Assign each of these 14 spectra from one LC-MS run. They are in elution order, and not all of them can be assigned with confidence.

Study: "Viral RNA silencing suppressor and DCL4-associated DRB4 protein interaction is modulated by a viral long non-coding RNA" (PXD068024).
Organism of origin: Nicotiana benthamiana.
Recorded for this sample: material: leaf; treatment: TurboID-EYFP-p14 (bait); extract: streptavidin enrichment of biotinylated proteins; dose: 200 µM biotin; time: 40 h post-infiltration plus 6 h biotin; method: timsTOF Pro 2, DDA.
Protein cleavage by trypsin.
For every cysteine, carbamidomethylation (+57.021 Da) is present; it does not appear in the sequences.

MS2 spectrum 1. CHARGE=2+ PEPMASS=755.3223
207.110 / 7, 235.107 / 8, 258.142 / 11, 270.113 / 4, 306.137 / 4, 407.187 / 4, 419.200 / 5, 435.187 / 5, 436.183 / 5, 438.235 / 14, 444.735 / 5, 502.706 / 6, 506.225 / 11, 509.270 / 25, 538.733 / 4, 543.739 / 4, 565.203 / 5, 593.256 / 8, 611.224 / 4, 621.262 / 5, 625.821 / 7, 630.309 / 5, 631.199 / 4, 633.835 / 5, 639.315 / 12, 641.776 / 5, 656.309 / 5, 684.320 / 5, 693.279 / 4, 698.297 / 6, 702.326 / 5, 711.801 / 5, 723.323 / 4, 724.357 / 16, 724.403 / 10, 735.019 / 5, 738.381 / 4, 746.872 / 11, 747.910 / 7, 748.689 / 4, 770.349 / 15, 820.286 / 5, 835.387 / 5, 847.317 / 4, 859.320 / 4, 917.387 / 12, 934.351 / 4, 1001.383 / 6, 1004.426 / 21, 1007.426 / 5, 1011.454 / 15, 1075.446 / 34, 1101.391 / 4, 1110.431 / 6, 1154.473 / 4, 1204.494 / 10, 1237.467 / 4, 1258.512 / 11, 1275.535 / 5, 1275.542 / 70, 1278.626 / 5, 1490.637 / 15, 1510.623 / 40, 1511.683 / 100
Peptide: SFAEASM[+15.9949]NM[+15.9949]AYQK 0.99
Ion assignments:
- 438.235: y3
- 509.270: y4
- 656.309: y5
- 770.349: y6
- 917.387: y7
- 1004.426: y8
- 502.706: y8 2+
- 1075.446: y9
- 1204.494: y10
- 1275.535: y11
- 711.801: y12 2+
- 235.107: b2
- 435.187: b4
- 506.225: b5
- 593.256: b6
- 1001.383: b9
- 258.142: y2-NH3
- 1011.454: y9-CH4SO
- 1258.512: y11-NH3
- 207.110: a2
- 723.323: precursor-CH4SO 2+

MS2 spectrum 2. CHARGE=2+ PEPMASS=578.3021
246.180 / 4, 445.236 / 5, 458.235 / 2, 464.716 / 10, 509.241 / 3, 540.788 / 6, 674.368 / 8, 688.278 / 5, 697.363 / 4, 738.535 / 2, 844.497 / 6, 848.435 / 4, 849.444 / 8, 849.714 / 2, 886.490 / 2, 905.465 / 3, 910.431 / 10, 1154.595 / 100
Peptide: GLHSSIEADVK 0.90
Ion assignments:
- 246.180: y2
- 674.368: y6
- 848.435: y8
- 910.431: b9
- 540.788: y10-H2O 2+

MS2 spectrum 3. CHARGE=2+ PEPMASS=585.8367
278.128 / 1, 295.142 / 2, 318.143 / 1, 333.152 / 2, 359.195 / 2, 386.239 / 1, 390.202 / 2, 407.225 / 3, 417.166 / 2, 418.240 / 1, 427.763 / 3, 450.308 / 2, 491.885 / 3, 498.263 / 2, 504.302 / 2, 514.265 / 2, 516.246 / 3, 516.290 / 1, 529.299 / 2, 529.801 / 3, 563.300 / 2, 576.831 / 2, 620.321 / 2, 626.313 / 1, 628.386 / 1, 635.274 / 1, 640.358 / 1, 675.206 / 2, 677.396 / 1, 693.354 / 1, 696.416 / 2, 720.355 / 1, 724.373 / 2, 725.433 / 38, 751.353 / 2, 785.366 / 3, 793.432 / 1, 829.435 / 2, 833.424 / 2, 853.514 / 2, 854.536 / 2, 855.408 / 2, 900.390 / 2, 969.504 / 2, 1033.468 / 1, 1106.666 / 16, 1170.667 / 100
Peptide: LGM[+15.9949]KPIPGVSR 0.99
Ion assignments:
- 418.240: y4
- 628.386: y6
- 725.433: y7
- 853.514: y8
- 529.299: y10 2+
- 318.143: b3
- 498.263: y5-NH3
- 793.432: b8-NH3
- 576.831: precursor-H2O 2+
- 1170.667: precursor

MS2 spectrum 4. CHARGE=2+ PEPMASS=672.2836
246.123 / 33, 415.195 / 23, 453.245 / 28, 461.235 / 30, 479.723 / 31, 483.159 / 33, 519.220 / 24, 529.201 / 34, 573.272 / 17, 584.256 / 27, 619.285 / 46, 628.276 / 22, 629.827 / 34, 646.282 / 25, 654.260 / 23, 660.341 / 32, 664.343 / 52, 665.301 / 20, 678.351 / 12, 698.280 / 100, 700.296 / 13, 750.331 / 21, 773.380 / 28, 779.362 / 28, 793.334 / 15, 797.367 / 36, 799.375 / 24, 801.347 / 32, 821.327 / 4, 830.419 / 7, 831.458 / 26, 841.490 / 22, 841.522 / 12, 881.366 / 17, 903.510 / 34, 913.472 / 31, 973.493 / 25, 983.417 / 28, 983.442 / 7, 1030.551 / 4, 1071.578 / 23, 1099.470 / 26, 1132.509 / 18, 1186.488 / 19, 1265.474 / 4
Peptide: ASSDWVMDSMSK 0.90
Ion assignments:
- 698.280: y6
- 797.367: y7
- 983.442: y8
- 646.282: b6
- 529.201: b5-H2O
- 628.276: b6-H2O

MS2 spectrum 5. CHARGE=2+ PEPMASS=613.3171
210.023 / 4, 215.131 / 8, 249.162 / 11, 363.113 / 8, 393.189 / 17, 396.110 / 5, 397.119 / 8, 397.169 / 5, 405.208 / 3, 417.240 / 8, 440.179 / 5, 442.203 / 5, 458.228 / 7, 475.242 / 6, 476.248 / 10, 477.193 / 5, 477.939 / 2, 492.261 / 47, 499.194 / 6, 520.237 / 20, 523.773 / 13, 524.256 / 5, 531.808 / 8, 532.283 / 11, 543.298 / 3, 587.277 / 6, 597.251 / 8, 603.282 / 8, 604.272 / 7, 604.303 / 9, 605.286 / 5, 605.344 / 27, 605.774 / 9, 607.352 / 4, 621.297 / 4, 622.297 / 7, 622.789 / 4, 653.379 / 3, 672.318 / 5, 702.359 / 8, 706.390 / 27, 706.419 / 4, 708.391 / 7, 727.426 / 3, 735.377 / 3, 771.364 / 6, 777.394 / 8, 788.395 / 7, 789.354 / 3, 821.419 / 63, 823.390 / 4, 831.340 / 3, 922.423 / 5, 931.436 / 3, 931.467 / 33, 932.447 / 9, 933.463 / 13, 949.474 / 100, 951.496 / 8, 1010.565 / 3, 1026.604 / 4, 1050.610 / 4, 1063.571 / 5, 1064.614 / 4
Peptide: YLQDTIVSMR 0.99
Ion assignments:
- 393.189: y3
- 492.261: y4
- 605.344: y5
- 706.390: y6
- 821.419: y7
- 949.474: y8
- 475.242: y8 2+
- 405.208: b3
- 520.237: b4
- 621.297: b5
- 931.467: y8-H2O
- 932.447: y8-NH3
- 603.282: b5-H2O
- 604.272: b5-NH3
- 249.162: a2
- 604.303: precursor-H2O 2+

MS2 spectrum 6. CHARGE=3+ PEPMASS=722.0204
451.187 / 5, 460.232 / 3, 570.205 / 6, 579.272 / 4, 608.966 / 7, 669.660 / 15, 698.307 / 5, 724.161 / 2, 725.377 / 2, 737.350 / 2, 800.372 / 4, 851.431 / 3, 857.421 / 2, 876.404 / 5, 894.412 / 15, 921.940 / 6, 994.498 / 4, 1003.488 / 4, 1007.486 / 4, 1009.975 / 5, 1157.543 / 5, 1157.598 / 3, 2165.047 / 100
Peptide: SAYEKLDSIYGSFDKPSEK 0.90
Ion assignments:
- 460.232: y4
- 994.498: y9
- 1157.543: y10
- 857.421: y15 2+
- 921.940: y16 2+
- 1003.488: y17 2+
- 451.187: b4
- 579.272: b5
- 894.412: b8
- 1007.486: b9
- 876.404: b8-H2O

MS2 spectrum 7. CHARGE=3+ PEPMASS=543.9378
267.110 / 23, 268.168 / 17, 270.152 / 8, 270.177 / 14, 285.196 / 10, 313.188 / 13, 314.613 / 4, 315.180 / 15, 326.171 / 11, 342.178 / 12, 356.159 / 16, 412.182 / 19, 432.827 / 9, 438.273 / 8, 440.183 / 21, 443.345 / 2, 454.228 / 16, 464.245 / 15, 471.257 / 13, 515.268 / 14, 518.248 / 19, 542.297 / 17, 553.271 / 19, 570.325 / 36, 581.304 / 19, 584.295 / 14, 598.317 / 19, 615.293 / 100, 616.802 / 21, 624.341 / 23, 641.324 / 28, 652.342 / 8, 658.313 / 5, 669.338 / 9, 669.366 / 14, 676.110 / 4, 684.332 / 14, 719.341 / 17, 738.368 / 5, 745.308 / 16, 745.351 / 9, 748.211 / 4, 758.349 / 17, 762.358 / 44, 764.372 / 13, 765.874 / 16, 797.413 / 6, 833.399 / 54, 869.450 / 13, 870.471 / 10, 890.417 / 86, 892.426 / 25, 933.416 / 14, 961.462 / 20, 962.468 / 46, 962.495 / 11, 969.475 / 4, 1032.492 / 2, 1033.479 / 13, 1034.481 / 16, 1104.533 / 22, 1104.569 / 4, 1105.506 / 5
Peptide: VGELGAAAAGAFAMHEK 0.90
Ion assignments:
- 615.293: y5
- 762.358: y6
- 833.399: y7
- 890.417: y8
- 961.462: y9
- 1032.492: y10
- 765.874: y16 2+
- 598.317: b7
- 669.366: b8
- 797.413: b10
- 570.325: a7
- 313.188: internal-LGAA

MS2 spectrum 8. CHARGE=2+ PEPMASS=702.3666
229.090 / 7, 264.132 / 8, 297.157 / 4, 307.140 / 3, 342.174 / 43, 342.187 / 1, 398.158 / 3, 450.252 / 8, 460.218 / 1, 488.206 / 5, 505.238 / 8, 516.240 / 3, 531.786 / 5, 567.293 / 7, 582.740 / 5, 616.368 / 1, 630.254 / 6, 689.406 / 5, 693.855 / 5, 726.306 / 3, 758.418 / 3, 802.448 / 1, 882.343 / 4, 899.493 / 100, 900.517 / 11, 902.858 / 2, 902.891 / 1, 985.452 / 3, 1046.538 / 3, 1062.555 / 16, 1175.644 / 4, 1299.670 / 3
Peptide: NNLYPGEGTGLLR 0.70; or NNIYPGEGTGLLR 0.20
Mass alone cannot separate the I and L versions.
Ion assignments (first sequence):
- 616.368: y6
- 802.448: y8
- 899.493: y9
- 450.252: y9 2+
- 1062.555: y10
- 531.786: y10 2+
- 1175.644: y11
- 229.090: b2
- 342.174: b3
- 505.238: b4
- 488.206: b4-NH3
- 985.452: b10-H2O
- 693.855: precursor-NH3 2+

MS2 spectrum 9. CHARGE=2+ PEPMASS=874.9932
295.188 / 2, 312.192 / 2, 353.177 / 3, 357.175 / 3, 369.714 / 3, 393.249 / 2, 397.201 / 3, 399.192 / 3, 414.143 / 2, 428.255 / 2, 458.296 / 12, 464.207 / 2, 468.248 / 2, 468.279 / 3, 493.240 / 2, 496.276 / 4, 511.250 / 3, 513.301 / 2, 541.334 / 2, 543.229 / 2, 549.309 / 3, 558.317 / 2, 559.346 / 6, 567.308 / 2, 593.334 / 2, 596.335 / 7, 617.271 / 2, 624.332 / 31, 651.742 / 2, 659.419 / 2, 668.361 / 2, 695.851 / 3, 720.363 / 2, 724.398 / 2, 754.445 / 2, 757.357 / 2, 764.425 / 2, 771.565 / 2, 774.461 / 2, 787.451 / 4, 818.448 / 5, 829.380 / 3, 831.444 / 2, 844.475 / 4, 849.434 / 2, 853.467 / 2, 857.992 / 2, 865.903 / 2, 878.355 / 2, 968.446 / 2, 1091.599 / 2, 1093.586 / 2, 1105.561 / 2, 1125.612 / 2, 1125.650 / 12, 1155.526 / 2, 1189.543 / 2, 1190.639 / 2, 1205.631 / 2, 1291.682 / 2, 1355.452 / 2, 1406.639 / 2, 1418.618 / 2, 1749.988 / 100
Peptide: LPGEVQPQLEVTPITK 0.99
Ion assignments:
- 458.296: y4
- 559.346: y5
- 787.451: y7
- 1125.650: y10
- 818.448: y15 2+
- 397.201: b4
- 496.276: b5
- 624.332: b6
- 849.434: b8
- 1190.639: b11
- 1291.682: b12
- 541.334: y5-H2O
- 831.444: b8-H2O
- 468.279: a5
- 596.335: a6
- 312.192: internal-TPI
- 357.175: internal-EVQ
- 511.250: internal-PGEVQ
- 567.308: internal-PQLEV
- 668.361: internal-PQLEVT

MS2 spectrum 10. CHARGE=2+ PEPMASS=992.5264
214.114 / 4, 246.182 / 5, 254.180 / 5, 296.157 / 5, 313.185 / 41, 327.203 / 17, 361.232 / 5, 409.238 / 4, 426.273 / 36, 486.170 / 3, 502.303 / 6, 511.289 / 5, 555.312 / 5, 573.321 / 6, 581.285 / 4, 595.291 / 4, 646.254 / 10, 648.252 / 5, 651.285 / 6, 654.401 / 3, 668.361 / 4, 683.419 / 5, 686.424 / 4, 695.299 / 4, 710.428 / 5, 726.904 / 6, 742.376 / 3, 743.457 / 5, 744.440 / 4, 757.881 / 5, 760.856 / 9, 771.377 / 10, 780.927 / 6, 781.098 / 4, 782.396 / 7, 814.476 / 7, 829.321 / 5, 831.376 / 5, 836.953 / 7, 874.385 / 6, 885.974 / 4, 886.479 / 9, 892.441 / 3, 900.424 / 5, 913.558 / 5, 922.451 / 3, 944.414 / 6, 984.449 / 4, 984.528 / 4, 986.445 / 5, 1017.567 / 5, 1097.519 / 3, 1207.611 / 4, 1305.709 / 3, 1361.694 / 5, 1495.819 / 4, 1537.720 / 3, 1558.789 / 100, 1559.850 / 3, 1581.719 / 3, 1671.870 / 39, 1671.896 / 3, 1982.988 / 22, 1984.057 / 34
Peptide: NVVLPTGGDAM[+15.9949]VAGLAAANVK 0.90
Ion assignments:
- 246.182: y2
- 502.303: y5
- 686.424: y7
- 814.476: y9
- 913.558: y10
- 1558.789: y17
- 1671.870: y18
- 885.974: y19 2+
- 313.185: b3
- 426.273: b4
- 771.377: y17-NH3 2+
- 296.157: b3-NH3
- 409.238: b4-NH3
- 1984.057: precursor
- 327.203: internal-LAAA

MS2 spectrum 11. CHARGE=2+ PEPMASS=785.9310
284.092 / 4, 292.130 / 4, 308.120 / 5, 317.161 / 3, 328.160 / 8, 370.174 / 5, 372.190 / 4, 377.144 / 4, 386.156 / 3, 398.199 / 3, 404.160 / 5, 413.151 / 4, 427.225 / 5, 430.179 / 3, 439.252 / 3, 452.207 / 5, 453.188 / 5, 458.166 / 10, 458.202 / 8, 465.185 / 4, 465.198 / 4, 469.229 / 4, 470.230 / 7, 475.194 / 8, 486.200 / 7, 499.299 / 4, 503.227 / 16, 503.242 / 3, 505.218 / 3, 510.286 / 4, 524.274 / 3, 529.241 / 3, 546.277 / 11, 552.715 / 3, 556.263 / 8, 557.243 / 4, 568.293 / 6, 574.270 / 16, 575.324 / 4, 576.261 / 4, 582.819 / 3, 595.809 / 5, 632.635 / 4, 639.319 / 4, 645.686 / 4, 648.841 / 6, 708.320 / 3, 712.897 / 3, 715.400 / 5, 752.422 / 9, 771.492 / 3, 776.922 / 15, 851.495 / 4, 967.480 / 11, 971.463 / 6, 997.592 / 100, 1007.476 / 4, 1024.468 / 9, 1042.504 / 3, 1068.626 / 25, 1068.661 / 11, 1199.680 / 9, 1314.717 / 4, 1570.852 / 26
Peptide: VASNMAPELEVAIVK 0.90
Ion assignments:
- 771.492: y7
- 997.592: y9
- 499.299: y9 2+
- 1068.626: y10
- 1199.680: y11
- 372.190: b4
- 503.227: b5
- 574.270: b6
- 1042.504: b10
- 648.841: y12-NH3 2+
- 486.200: b5-NH3
- 556.263: b6-H2O
- 557.243: b6-NH3
- 1024.468: b10-H2O
- 776.922: precursor-H2O 2+
- 1570.852: precursor
- 404.160: internal-ASNM
- 469.229: internal-PELE
- 568.293: internal-PELEV

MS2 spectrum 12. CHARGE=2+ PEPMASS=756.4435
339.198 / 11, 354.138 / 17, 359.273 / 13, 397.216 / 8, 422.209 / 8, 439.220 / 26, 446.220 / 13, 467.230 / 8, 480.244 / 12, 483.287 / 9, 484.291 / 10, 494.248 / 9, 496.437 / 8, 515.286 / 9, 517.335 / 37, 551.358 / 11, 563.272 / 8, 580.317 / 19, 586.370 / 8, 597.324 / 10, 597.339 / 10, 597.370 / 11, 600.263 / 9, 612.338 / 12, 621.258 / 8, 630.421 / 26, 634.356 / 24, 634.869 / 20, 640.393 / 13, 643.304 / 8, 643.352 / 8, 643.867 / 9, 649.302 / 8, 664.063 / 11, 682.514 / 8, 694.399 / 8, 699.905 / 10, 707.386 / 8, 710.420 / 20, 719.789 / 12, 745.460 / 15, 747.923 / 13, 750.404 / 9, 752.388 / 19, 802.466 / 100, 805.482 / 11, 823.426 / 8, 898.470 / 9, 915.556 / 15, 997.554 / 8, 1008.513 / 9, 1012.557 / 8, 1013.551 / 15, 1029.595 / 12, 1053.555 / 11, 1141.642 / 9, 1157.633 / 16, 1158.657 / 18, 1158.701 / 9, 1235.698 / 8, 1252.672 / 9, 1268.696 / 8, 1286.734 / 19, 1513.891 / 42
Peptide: LIQQNLGDISAVLK 0.99
Ion assignments:
- 517.335: y5
- 630.421: y6
- 745.460: y7
- 802.466: y8
- 915.556: y9
- 1029.595: y10
- 1157.633: y11
- 643.352: y12 2+
- 699.905: y13 2+
- 483.287: b4
- 597.339: b5
- 710.420: b6
- 1252.672: b12
- 1012.557: y10-NH3
- 1268.696: y12-NH3
- 634.356: y12-H2O 2+
- 580.317: b5-NH3
- 750.404: b7-NH3
- 747.923: precursor-NH3 2+

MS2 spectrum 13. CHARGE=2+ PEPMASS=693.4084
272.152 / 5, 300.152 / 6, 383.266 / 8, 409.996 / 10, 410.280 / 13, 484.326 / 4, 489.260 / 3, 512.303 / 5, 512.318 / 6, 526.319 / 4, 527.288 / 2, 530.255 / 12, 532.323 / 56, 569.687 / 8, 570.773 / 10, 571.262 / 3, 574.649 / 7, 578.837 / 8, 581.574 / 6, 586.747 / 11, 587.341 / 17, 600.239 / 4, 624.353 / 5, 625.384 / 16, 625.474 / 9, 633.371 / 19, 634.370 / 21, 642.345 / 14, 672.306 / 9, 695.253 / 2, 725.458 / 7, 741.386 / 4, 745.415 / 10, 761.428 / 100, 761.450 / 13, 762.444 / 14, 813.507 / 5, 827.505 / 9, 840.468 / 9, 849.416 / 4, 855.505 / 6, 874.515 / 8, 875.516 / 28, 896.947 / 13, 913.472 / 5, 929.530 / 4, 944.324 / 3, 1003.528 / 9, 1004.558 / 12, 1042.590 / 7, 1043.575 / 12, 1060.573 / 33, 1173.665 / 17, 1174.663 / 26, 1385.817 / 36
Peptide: IVLGELQTPFIR 0.99
Ion assignments:
- 532.323: y4
- 633.371: y5
- 761.428: y6
- 874.515: y7
- 1060.573: y9
- 1173.665: y10
- 587.341: y10 2+
- 383.266: b4
- 512.303: b5
- 625.384: b6
- 1385.817: precursor

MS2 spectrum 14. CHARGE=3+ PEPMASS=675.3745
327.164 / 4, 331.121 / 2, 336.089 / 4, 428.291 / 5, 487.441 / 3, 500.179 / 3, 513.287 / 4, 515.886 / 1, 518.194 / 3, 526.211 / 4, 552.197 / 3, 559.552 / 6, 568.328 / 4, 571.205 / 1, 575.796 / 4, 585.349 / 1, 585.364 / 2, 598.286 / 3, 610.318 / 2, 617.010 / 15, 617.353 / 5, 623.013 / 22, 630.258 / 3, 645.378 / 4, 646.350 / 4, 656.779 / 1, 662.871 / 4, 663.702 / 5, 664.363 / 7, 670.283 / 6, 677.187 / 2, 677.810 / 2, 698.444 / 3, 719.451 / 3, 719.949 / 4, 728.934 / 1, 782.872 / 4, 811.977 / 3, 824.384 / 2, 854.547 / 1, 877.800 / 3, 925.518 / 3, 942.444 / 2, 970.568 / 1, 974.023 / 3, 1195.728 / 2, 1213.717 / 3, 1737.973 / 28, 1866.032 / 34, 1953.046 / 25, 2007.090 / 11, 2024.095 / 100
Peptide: ASQDDALLQLDRIPDILK 0.90
Ion assignments:
- 585.364: y5
- 698.444: y6
- 854.547: y7
- 811.977: y14 2+
- 1737.973: y15
- 1866.032: y16
- 942.444: b9
- 568.328: y5-NH3
- 571.205: b6-NH3
- 2024.095: precursor